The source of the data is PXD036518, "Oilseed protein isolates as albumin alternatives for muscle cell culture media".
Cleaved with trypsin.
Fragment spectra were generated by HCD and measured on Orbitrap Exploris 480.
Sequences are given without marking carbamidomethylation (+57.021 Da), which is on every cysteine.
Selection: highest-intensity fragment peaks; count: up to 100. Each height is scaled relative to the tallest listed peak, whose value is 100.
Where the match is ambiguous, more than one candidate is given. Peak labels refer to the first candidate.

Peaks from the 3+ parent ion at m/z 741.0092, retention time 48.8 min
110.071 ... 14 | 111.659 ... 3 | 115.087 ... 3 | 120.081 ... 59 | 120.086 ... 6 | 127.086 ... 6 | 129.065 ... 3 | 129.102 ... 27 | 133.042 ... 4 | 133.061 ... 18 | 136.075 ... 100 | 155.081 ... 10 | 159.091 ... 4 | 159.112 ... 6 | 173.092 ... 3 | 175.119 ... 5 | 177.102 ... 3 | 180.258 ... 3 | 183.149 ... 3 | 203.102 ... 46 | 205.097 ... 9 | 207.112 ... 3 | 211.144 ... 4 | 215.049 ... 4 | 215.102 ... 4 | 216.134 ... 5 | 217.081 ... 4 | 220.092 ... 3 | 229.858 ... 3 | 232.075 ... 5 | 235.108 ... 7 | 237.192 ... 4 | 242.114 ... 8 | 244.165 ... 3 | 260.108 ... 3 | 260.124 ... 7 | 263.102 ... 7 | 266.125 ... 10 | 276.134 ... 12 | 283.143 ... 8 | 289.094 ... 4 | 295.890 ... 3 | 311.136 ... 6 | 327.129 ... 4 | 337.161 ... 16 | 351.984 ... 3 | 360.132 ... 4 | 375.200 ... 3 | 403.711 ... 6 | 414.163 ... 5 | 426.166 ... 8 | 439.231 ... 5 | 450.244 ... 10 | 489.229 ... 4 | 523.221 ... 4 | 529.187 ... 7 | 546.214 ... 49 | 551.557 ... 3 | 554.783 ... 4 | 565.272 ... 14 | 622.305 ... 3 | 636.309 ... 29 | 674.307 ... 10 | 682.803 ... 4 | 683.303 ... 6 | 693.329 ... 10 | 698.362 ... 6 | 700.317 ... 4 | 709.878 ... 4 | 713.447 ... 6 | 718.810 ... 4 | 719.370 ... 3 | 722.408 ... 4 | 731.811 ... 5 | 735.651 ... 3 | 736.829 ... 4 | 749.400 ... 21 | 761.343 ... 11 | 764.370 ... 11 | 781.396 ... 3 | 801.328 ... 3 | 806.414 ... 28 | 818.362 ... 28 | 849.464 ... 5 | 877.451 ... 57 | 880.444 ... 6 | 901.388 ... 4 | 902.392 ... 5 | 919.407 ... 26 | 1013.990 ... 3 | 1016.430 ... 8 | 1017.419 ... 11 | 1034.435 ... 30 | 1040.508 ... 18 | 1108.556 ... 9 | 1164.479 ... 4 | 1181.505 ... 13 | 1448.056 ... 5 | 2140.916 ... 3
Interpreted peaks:
133.061  y1 +N
220.092  y2 +S
546.214  y6
674.307  y7 +K
761.343  y8 +S
818.362  y9 +G
919.407  y10 +T
1034.435  y11 +D
1181.505  y12 +F
129.065  b2 +AG
266.125  b3 +H
337.161  b4 +A
450.244  b5 +I
565.272  b6 +D
283.143  b6 2+
636.309  b7 +A
749.400  b8 +I
375.200  b8 2+
806.414  b9 +G
403.711  b9 2+
877.451  b10 +A
439.231  b10 2+
1040.508  b11 +Y
529.187  y6-NH3
902.392  y10-NH3
1016.430  y11-H2O
1017.419  y11-NH3
1164.479  y12-NH3
693.329  b14-H2O 2+
127.086  internal PG-CO
155.081  internal PG
207.112  internal AY-CO
216.134  internal SK
217.081  internal DT
235.108  internal AY
263.102  internal FD
311.136  internal YF
327.129  internal PGGD
414.163  internal PGGDS
426.166  internal YFD
110.071  immonium H
120.081  immonium F
136.075  immonium Y
Shortlist:
  AGHAIDAIGAYFDTGSKPGGDSN, probability 99%
PTMs: none
Molecular formula: C95H141N27O35
Mass error: -1.2 ppm
Cleavages seen: 18 of 22
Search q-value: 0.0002
Residues the ladder does not order: A1-G2, P18-D21